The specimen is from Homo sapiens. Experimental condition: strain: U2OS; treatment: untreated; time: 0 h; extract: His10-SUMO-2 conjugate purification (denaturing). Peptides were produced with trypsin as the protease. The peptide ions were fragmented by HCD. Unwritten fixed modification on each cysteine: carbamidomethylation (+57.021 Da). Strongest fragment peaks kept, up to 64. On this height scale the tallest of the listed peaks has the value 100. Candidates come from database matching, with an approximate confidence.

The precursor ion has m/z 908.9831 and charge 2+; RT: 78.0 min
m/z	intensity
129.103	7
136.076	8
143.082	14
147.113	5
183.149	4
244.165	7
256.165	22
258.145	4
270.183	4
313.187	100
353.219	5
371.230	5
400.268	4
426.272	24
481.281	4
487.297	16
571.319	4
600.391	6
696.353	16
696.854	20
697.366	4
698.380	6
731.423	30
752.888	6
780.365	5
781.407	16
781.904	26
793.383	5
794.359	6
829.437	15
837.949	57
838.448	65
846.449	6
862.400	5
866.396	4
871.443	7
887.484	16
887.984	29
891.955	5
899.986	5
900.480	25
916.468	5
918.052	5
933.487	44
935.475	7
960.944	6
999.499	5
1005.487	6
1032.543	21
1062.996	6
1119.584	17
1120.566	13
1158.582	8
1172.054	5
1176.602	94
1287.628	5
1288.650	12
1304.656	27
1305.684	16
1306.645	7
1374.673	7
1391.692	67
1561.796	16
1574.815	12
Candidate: (carb)-VLGLSQGSVSDMLSRPK
Probability: 0.99
PTMs: carbamylation on the N-terminus
Chemical formula: C76H133N23O26S
Calculated monoisotopic mass: 1815.9513 Da
Precursor mass error: +0.2 ppm
Explained intensity: 79%
Cleavages seen: 16 of 16
Precursor neutral mass: 1815.952 Da
Order not shown by the fragments: none
Ion assignments:
129.103 y1-H2O
143.082 b1
147.113 y1
244.165 y2
256.165 b2
258.145 int. GLS
313.187 b3
371.230 int. LGLS
400.268 y3
426.272 b4
487.297 y4
600.391 y5
696.353 y13^2+
696.854 y13^2+ isotope
698.380 b7
731.423 y6
752.888 y14^2+
781.407 y15^2+
781.904 y15^2+ isotope
829.437 y7-NH3
837.949 y16^2+
838.448 y16^2+ isotope
846.449 y7
899.986 p-H2O^2+
900.480 p-NH3^2+
916.468 y8-NH3
933.487 y8
1032.543 y9
1119.584 y10
1158.582 y11-H2O
1176.602 y11
1287.628 y12-NH3
1304.656 y12
1374.673 y13-NH3
1391.692 y13
1561.796 y15